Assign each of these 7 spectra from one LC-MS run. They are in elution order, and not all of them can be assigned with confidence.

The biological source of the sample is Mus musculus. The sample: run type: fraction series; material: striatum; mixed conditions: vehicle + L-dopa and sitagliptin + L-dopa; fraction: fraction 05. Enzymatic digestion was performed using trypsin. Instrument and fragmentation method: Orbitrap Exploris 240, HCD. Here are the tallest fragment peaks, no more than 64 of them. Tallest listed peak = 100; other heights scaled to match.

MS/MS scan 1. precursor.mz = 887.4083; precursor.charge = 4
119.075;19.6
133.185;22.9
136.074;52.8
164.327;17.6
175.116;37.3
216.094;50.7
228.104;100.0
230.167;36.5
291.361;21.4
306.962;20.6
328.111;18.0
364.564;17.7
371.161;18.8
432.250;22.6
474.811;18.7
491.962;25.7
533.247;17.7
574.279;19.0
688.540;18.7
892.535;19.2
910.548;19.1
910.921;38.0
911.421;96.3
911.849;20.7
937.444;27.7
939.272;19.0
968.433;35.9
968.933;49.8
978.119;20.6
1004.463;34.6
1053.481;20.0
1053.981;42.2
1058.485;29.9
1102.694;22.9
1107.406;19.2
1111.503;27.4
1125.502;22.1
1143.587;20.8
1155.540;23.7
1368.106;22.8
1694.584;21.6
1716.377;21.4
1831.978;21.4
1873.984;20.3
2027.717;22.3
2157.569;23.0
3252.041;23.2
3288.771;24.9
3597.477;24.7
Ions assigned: none
Top candidate: no reliable match

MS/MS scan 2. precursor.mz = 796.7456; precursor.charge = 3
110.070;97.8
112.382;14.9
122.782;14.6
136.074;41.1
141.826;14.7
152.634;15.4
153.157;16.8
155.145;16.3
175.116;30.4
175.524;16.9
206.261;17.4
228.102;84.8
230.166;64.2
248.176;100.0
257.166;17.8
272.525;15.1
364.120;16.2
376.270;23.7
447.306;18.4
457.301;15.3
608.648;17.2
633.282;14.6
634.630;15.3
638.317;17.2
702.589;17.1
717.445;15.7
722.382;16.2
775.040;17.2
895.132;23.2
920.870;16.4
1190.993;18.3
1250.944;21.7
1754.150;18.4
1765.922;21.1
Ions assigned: none
Top candidate: unassigned

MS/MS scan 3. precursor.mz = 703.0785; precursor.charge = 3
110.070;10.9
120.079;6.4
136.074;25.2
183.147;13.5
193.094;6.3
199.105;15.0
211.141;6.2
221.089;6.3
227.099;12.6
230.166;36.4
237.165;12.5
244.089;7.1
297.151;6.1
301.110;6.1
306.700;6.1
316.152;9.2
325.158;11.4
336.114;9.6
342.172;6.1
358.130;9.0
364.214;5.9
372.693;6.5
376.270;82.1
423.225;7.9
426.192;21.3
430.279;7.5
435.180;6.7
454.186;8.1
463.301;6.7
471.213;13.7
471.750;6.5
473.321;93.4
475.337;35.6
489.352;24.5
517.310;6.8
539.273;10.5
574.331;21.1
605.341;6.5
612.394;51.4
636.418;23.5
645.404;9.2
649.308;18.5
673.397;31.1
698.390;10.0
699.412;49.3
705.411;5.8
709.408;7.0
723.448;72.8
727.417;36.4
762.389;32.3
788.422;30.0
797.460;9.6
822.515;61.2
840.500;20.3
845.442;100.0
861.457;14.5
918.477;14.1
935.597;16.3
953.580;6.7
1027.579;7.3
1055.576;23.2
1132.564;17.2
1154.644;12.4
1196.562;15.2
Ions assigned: none
Top candidate: none found

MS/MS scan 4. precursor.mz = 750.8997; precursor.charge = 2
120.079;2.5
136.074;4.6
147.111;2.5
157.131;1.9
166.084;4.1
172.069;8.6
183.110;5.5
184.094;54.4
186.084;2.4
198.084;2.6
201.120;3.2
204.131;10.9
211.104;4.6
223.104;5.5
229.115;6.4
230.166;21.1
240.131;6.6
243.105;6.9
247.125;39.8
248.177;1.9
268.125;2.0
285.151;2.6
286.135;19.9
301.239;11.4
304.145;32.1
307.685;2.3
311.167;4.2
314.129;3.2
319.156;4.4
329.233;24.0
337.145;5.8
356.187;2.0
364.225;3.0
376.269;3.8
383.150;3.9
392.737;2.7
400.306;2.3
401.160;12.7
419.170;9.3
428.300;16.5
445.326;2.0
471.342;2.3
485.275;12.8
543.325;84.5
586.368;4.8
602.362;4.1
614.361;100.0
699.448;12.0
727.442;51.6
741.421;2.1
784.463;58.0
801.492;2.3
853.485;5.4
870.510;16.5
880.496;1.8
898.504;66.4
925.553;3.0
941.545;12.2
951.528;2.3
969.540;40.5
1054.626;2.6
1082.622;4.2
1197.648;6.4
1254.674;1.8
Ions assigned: none
Top candidate: no reliable match

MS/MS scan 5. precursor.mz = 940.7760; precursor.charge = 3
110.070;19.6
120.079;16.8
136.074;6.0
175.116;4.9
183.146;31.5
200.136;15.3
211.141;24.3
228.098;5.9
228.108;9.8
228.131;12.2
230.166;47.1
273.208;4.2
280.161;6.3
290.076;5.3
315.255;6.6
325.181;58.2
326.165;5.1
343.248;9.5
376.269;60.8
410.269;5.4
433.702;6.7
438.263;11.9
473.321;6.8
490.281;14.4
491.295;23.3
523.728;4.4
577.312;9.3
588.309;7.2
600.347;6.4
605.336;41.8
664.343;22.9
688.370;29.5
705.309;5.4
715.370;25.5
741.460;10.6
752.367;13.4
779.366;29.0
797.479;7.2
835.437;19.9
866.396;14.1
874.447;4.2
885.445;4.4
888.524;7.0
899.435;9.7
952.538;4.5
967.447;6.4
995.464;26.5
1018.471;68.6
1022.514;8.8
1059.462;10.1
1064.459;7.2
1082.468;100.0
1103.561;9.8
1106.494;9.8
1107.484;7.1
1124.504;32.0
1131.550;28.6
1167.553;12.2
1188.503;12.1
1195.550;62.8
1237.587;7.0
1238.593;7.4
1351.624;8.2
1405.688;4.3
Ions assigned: none
Top candidate: unidentified

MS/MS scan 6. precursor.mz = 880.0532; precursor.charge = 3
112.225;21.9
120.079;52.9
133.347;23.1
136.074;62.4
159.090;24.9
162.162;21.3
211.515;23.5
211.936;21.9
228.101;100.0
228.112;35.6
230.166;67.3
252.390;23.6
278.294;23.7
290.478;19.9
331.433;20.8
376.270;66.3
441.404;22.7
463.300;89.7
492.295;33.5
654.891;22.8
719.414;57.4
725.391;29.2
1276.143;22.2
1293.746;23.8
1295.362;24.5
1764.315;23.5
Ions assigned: none
Top candidate: unknown

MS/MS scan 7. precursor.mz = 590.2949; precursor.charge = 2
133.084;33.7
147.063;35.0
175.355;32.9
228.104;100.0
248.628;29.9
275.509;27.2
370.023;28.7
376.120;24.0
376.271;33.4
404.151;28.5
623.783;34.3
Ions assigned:
376.271: y1+
376.120: b3+
Top candidate: (+42.01)-M(+15.99)EGSRGQK(+229.16)
P(correct): 45%